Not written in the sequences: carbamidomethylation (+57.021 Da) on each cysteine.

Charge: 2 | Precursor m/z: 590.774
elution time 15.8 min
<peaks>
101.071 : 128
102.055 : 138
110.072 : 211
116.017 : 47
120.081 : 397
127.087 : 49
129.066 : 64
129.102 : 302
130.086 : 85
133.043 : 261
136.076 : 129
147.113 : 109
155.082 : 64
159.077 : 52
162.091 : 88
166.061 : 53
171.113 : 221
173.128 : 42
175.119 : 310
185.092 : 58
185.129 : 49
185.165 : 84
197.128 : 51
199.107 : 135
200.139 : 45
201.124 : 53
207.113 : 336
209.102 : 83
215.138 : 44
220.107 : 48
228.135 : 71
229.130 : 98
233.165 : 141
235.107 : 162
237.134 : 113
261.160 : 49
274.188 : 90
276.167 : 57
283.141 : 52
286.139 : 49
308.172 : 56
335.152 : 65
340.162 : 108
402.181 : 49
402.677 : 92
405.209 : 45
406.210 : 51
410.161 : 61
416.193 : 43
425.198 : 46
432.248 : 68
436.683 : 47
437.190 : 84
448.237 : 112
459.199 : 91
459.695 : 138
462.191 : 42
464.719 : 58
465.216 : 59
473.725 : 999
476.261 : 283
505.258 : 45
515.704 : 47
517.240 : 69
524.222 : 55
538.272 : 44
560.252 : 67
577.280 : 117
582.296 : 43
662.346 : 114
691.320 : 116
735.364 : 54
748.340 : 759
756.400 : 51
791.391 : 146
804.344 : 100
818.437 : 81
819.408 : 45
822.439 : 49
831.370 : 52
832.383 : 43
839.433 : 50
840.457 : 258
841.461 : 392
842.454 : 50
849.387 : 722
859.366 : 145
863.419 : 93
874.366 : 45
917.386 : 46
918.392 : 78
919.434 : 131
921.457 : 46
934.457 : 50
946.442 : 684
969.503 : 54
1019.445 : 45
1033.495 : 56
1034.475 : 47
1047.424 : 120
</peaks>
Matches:
* FSPTGNELCR, 99%
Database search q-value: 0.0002
Organism: Vibrio cholerae
Peak labels:
102.055	E immonium
120.081	F immonium
133.043	C(cam) immonium
159.077	internal TG
171.113	internal PT-CO
175.119	y1
185.092	internal SP
199.107	internal PT
207.113	a2
235.107	b2
286.139	internal SPT
335.152	y2
416.193	y7-H2O++
425.198	y7++
448.237	y3
464.719	y8-H2O++
465.216	y8-NH3++
473.725	y8++
517.240	y9++
560.252	y4-NH3
577.280	y4
691.320	y5
748.340	y6
831.370	y7-H2O
849.387	y7
946.442	y8

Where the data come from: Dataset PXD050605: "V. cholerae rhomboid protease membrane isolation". Species of origin: Vibrio cholerae O1 biovar El Tor str. N16961. Sample details: strain: N16961; material: membrane fraction; fraction: gel band 10. The proteins had been digested by trypsin. Source instrument: Orbitrap Fusion Lumos.